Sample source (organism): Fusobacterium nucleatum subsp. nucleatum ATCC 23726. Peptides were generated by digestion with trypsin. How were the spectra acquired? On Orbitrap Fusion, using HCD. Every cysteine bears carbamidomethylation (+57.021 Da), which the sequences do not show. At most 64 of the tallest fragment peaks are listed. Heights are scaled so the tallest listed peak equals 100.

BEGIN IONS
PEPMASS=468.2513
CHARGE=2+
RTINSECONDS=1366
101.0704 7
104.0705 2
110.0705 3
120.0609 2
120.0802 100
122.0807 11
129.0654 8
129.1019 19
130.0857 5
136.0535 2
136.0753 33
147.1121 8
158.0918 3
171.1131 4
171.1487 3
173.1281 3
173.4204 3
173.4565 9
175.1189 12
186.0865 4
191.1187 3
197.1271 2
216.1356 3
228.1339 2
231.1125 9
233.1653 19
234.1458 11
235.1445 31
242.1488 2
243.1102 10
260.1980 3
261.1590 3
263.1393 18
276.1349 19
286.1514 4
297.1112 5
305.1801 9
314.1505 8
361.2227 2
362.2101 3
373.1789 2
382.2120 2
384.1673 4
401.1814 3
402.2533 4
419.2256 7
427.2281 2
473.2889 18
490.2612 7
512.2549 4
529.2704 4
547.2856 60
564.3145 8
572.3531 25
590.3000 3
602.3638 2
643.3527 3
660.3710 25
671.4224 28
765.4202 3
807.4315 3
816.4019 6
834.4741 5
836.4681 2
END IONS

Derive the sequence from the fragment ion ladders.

Given a precursor m/z of 468.2513 and a charge of 2+, the neutral mass equals 934.488 Da.

y series, reading in from the C-terminus, initial value water plus a proton (19.018):
y1 147.1121: +128.0943 = K
y2 234.1458: +87.0337 = S
y3 305.1801: +71.0343 = A
y4 419.2256: +114.0455 = N
y5 490.2612: +71.0356 = A
y6 547.2856: +57.0244 = G
y7 660.3710: +113.0854 = L/I
y8 807.4315: +147.0605 = F
From the final y ion to the full peptide (MH+): 128.06 = a gap consistent with Q, or A + G

From the N-terminus, the b series, with one proton (1.007) as its origin:
b? 129.0654: +128.0581 = a gap consistent with Q, or A + G
b? 276.1349: +147.0695 = F

That gives {128.0581}FLGANASK; these steps do not settle the rest. L = Leu or Ile.

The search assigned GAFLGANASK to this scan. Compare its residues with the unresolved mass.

GA weighs 128.059, for the gap of 128.0581.
Calculated mass 934.487 Da; observed 934.488 Da.

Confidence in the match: very high
Fragment ions: a2 = 101.07 | F immonium = 120.08 | b2 = 129.07 | y1-H2O = 129.10 | y1-NH3 = 130.09 | y1 = 147.11 | int(AN-CO) = 158.09 | int(LG) = 171.11 | int(AN) = 186.09 | y2-H2O = 216.14 | int(FL-CO) = 233.17 | y2 = 234.15 | int(LGA) = 242.15 | int(GAN) = 243.11 | int(FL) = 261.16 | b3 = 276.13 | y3 = 305.18 | y4 = 419.23 | y5 = 490.26 | y6-H2O = 529.27 | y6 = 547.29 | y7-NH3 = 643.35 | y7 = 660.37 | y8 = 807.43